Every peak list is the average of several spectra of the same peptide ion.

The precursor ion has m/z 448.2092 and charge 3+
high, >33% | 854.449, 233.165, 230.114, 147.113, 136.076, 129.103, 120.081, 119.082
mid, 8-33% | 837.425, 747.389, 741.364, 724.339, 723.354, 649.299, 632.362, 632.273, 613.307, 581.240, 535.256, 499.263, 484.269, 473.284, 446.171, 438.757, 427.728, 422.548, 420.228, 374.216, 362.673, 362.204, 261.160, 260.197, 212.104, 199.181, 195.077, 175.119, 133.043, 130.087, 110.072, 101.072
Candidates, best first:
- YKEC[Carbamidomethyl]LNDC[Carbamidomethyl]LK (99%)
Mods: carbamidomethylation on C4 and carbamidomethylation on C8
Monoisotopic mass: 1341.6057 Da
Explained intensity: 30%
Cleavages seen: 6 of 9
Order not fixed by the main ion series: Y1-C4
Labelled peaks:
129.103	y1-H2O
130.087	y1-NH3
133.043	C(cam) immonium
136.076	Y immonium
147.113	y1
260.197	y2
420.228	y3
535.256	y4
581.240	b4
632.273	y5-NH3
649.299	y5

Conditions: Species sampled: Escherichia coli. Frag. method: HCD.